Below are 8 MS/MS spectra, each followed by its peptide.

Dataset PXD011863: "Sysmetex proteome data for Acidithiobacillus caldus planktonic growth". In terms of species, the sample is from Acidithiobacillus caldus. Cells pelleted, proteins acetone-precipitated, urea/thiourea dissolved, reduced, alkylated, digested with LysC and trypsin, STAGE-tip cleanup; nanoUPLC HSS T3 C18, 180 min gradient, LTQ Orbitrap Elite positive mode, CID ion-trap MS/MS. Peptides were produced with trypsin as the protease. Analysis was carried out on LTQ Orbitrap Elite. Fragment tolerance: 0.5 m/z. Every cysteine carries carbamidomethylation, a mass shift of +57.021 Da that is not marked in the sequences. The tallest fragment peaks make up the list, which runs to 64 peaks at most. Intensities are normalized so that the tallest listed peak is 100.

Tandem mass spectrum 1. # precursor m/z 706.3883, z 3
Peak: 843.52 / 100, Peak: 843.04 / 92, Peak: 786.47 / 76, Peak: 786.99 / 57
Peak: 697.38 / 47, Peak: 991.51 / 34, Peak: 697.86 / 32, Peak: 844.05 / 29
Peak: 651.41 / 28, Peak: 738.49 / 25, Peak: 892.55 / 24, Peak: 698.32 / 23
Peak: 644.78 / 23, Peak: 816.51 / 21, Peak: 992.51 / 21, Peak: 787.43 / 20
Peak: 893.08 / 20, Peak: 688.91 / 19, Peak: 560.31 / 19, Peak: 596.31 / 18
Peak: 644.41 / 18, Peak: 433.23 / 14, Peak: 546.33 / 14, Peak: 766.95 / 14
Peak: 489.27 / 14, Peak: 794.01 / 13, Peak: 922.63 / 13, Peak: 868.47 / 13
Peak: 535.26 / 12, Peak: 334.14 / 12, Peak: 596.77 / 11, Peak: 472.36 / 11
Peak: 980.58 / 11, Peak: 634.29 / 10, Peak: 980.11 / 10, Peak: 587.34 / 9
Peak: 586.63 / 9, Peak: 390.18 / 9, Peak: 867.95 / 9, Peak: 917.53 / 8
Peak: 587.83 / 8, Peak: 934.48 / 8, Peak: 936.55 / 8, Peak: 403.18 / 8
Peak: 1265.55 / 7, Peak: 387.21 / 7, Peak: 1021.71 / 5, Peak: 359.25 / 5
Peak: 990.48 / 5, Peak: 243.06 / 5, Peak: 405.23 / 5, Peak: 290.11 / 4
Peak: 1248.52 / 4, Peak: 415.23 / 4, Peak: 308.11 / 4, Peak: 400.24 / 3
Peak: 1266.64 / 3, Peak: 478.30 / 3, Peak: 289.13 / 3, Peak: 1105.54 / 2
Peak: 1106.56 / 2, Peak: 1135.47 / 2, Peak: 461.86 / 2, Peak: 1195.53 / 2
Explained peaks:
359.25 → y(3)
472.36 → y(4)
651.41 → y(12) 2+
786.47 → y(14) 2+
843.04 → y(15) 2+
892.55 → y(16) 2+
644.78 → y(17) 3+
334.14 → b(3)
433.23 → b(4)
546.33 → b(5)
816.51 → b(7)
587.34 → b(10) 2+
766.95 → b(14) 2+
936.55 → b(17) 2+
415.23 → b(4)-H2O
405.23 → a(4)
Sequence: ADFVLNRPPYSSGQILLAR
Posterior probability: 0.99
Alternatives: -

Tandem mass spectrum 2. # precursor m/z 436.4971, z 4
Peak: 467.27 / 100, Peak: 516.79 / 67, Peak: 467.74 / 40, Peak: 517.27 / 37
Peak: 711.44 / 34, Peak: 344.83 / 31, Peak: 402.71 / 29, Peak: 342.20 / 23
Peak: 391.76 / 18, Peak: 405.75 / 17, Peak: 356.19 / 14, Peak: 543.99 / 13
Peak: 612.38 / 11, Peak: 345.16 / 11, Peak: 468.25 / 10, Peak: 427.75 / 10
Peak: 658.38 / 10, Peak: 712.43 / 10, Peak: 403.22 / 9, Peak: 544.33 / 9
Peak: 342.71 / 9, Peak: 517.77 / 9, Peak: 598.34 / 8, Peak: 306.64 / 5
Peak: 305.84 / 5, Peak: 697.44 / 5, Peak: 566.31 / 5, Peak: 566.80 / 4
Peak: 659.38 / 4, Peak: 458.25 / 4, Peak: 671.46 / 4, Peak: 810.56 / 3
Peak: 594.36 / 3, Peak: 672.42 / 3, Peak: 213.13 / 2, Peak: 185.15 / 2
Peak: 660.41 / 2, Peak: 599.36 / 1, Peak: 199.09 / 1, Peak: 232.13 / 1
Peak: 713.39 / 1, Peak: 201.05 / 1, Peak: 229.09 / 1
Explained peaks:
402.71 → y(7) 2+
467.27 → y(8) 2+
516.79 → y(9) 2+
344.83 → y(9) 3+
566.31 → y(10) 2+
543.99 → y(15) 3+
612.38 → b(6)
306.64 → b(6) 2+
711.44 → b(7)
356.19 → b(7) 2+
810.56 → b(8)
405.75 → b(8) 2+
458.25 → y(8)-H2O 2+
594.36 → b(6)-H2O
712.43 → b(7) 13C
Sequence: LGRLGDVVEVRPGYGR
Posterior probability: 0.90
Alternatives: -

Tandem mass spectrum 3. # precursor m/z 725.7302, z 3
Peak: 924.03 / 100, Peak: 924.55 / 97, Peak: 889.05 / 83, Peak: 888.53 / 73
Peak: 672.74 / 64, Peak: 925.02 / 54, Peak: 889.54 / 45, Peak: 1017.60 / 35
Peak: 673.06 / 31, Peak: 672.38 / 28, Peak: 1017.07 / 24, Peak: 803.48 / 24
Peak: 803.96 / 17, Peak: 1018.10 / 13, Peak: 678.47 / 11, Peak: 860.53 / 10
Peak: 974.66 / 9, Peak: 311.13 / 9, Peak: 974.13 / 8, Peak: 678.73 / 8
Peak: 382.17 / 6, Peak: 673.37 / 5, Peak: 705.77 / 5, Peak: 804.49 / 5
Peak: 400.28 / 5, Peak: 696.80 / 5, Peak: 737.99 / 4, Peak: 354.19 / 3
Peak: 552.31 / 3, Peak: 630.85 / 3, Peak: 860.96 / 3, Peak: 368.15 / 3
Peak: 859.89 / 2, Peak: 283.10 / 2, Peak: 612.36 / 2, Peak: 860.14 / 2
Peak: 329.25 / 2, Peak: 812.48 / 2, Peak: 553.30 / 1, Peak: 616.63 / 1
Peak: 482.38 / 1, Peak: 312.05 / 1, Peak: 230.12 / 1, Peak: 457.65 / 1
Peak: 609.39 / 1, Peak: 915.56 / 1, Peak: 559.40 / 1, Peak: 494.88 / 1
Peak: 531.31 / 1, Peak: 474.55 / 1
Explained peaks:
630.85 → y(11) 2+
737.99 → y(13) 2+
803.48 → y(14) 2+
859.89 → y(15) 2+
888.53 → y(16) 2+
924.03 → y(17) 2+
1017.07 → y(19) 2+
678.47 → y(19) 3+
400.28 → b(5)
354.19 → y(3)-H2O
311.13 → b(4)-H2O
382.17 → b(5)-H2O
552.31 → b(7)-H2O
672.38 → y(12)-H2O 2+ or y(19)-H2O 3+
Sequence: AASVAGLMITTEAMITELPKK
Posterior probability: 0.90
Alternatives: -

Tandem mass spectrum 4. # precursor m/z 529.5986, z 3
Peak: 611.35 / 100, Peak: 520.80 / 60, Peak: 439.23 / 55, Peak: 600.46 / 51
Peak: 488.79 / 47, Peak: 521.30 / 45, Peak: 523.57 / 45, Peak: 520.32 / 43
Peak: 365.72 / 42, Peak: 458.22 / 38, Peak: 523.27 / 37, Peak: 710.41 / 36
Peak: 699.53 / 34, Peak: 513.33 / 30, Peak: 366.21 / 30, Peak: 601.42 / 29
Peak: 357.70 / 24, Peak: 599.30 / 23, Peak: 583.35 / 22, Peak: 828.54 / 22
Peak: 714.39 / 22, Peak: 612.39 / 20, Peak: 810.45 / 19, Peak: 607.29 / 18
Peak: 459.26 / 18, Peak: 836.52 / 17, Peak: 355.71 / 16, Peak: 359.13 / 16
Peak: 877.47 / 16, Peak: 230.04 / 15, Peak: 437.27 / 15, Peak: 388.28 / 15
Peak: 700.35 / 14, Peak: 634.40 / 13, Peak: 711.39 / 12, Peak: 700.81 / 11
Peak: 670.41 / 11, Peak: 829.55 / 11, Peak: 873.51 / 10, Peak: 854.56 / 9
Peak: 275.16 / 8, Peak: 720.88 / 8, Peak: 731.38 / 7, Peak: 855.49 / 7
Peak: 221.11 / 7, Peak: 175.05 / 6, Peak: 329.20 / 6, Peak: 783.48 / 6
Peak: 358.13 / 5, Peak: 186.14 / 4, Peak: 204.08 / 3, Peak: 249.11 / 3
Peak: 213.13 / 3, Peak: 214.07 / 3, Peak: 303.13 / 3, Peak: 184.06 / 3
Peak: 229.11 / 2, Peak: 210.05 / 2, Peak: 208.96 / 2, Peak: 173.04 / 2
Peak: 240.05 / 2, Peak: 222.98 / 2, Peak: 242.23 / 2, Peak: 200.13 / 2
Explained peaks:
611.35 → y(5)
710.41 → y(6)
355.71 → y(6) 2+
873.51 → y(7)
437.27 → y(7) 2+
599.30 → b(6)
714.39 → b(7)
357.70 → b(7) 2+
877.47 → b(8)
439.23 → b(8) 2+
488.79 → b(9) 2+
670.41 → b(12) 2+
720.88 → b(13) 2+
523.57 → p-H2O 3+
612.39 → y(5) 13C
711.39 → y(6) 13C
Sequence: ASRVNADYVESFTK
Posterior probability: 0.90
Alternatives: -

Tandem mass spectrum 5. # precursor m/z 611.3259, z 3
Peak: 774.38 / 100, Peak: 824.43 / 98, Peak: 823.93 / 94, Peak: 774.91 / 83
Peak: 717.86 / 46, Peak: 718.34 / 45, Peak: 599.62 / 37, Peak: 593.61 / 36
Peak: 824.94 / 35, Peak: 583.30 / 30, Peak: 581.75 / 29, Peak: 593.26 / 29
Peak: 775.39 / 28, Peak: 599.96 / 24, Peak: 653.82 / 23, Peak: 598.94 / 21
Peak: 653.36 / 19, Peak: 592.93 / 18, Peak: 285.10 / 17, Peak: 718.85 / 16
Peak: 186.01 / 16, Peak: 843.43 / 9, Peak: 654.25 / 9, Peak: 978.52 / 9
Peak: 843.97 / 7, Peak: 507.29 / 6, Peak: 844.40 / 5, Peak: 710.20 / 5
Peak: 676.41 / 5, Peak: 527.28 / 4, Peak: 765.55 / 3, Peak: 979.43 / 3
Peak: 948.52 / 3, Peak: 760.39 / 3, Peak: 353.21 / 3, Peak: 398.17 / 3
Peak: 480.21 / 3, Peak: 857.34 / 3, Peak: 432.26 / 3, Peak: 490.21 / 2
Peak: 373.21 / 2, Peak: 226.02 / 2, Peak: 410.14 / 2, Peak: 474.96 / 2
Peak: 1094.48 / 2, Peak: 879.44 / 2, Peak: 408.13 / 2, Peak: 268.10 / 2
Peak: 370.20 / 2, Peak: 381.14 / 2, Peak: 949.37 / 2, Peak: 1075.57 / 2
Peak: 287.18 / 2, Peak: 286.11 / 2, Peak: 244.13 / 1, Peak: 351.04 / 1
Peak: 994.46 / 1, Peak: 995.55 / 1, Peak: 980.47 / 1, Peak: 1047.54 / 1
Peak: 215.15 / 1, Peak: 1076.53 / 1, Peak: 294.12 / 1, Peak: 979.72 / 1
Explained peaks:
373.21 → y(3)
857.34 → y(7)
507.29 → y(8) 2+
653.82 → y(10) 2+
717.86 → y(11) 2+
774.38 → y(12) 2+
824.43 → y(13) 2+
186.01 → b(2)
285.10 → b(3)
398.17 → b(4)
527.28 → b(5)
410.14 → b(7) 2+
843.43 → b(14) 2+
765.55 → y(12)-H2O 2+
599.96 → b(10)-H2O 2+
Sequence: GQVLEEYRLQSRPEK
Posterior probability: 0.99
Alternatives: -

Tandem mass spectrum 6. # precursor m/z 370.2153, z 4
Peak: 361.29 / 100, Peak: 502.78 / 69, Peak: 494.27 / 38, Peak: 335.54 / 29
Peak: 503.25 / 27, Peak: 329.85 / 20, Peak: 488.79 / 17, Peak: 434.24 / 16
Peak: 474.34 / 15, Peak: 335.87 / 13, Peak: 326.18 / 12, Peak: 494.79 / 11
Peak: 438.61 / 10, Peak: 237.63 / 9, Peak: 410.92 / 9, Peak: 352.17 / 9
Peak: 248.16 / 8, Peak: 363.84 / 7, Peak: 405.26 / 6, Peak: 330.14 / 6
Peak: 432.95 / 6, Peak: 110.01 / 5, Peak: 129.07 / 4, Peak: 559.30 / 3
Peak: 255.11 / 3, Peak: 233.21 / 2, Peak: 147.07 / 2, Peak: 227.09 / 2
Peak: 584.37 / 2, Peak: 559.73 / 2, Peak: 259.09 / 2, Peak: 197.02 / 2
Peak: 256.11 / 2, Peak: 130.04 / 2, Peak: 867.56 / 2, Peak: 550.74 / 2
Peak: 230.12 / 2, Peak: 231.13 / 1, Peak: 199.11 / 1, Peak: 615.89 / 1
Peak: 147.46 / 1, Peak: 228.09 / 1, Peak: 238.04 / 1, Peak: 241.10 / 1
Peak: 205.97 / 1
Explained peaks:
147.07 → y(1)
248.16 → y(2)
361.29 → y(3)
474.34 → y(4)
237.63 → y(4) 2+
867.56 → b(7)
434.24 → b(7) 2+
502.78 → b(8) 2+
335.54 → b(8) 3+
559.30 → b(9) 2+
129.07 → y(1)-H2O
410.92 → y(7)-H2O 2+ or b(10) 3+
Sequence: HRQAFLNHILTK
Posterior probability: 0.99
Alternatives: -

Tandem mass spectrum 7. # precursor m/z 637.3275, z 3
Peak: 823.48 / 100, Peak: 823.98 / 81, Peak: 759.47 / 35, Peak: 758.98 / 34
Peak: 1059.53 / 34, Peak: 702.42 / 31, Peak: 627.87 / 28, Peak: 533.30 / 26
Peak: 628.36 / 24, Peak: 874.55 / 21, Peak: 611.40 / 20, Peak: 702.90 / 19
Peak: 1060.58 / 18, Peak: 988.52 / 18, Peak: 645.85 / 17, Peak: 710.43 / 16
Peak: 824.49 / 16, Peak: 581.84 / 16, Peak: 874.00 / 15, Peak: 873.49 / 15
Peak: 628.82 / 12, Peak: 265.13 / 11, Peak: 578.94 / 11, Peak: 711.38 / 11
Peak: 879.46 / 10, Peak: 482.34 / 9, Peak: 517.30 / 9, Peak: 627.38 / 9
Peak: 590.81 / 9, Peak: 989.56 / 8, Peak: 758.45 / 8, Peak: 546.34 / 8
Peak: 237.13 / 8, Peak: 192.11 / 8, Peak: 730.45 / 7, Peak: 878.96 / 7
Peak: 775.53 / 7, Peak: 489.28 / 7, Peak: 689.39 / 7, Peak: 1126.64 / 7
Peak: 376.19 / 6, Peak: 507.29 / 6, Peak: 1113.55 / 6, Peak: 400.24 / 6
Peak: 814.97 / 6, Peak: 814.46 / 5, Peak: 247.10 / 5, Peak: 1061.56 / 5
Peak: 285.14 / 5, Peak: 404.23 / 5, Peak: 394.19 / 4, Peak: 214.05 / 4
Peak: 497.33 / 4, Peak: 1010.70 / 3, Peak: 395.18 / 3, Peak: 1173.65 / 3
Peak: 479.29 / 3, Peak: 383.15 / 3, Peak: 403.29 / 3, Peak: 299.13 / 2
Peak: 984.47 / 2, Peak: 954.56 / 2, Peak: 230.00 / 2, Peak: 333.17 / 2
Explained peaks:
533.30 → y(5)
517.30 → y(9) 2+
581.84 → y(10) 2+
645.85 → y(11) 2+
702.42 → y(12) 2+
758.98 → y(13) 2+
823.48 → y(14) 2+
265.13 → b(2)
394.19 → b(3)
507.29 → b(4)
689.39 → b(11) 2+
814.46 → y(14)-H2O 2+
247.10 → b(2)-H2O
376.19 → b(3)-H2O
489.28 → b(4)-H2O
730.45 → b(6)-H2O
873.49 → b(15)-H2O 2+
237.13 → a(2)
479.29 → a(4)
Sequence: YTELLQETQRDPAFAK
Posterior probability: 0.99
Alternatives: -

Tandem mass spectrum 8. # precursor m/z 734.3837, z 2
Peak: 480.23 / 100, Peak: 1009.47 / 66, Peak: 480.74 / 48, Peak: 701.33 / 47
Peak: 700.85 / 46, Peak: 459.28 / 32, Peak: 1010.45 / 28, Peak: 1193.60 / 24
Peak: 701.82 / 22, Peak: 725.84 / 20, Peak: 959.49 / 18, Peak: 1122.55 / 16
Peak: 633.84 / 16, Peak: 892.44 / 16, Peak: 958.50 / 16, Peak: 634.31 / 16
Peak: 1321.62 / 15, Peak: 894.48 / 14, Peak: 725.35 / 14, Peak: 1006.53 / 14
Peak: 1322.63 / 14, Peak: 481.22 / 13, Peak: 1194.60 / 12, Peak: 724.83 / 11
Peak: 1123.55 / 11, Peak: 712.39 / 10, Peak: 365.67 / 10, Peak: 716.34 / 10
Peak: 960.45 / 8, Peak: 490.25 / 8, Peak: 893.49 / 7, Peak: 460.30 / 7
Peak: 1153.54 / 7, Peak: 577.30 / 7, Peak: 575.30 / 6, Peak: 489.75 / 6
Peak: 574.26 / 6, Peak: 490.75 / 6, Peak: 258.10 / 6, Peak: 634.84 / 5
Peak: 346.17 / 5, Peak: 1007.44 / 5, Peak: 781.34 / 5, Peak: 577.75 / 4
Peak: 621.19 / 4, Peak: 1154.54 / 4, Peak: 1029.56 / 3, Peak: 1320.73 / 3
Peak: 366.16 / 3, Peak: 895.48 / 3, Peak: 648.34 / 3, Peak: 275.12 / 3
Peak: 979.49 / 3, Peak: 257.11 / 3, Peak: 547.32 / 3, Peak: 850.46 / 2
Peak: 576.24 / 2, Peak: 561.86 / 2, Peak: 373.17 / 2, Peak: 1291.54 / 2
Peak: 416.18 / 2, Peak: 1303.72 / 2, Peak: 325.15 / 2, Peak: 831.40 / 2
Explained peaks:
275.12 → y(2)
346.17 → y(3)
459.28 → y(4)
574.26 → y(5)
850.46 → y(7)
979.49 → y(8)
490.25 → y(8) 2+
1320.73 → y(11)
781.34 → b(6)
894.48 → b(7)
1009.47 → b(8)
1122.55 → b(9)
1193.60 → b(10)
1321.62 → b(11)
257.11 → y(2)-H2O
258.10 → y(2)-NH3
725.35 → p-H2O 2+
460.30 → y(4) 13C
895.48 → b(7) 13C
1010.45 → b(8) 13C
1123.55 → b(9) 13C
1194.60 → b(10) 13C
1322.63 → b(11) 13C
Sequence: FANREYLDLAQK
Posterior probability: 0.99
Alternatives: -